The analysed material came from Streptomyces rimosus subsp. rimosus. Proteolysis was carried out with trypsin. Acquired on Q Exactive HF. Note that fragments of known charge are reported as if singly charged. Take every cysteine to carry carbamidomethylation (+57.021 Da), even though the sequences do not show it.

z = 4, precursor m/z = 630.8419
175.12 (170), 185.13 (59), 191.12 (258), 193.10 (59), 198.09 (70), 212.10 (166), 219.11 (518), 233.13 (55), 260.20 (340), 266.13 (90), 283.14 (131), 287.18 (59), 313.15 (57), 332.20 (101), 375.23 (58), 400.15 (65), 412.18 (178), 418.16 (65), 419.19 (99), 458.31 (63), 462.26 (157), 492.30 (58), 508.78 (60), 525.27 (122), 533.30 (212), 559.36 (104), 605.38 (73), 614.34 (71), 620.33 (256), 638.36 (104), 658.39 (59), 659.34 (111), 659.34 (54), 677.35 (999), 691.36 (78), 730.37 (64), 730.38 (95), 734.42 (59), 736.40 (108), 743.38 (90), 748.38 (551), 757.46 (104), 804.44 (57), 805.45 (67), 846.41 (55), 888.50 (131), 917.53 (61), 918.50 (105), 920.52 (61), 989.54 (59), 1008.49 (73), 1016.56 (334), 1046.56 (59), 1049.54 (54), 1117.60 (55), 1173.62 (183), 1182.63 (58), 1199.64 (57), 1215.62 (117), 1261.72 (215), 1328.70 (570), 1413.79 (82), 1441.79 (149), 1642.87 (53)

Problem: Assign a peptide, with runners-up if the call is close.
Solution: FALPNAEILIHQPSAGLAGSASDIK
How sure: 99%

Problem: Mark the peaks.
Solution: 260.20 y2, 375.23 y3, 462.26 y4, 533.30 y5, 620.33 y6, 677.35 y7, 748.38 y8, 918.50 y10, 989.54 y11, 1173.62 y13, 1046.56 y21++, 219.11 b2, 332.20 b3, 614.34 b6, 743.38 b7, 659.34 y7-H2O, 730.37 y8-H2O, 1642.87 b16-NH3, 191.12 a2, 185.13 int. AL, 212.10 int. PN, 266.13 int. HQ, 283.14 int. PNA, 313.15 int. QPS, 412.18 int. PNAE, 492.30 int. LIHQ, 525.27 int. PNAEI, 638.36 int. PNAEIL

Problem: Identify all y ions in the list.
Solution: y2, y3, y4, y5, y6, y7, y8, y10, y11, y13 and y21.

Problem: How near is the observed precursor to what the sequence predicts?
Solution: That is an error of 0.0 ppm, since the calculated m/z is 630.8419.

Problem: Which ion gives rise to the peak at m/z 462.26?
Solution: The peak at m/z 462.26 is the ion y4, which here means the last 4 residues (SDIK), charge 1+.

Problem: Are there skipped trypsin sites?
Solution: It has none.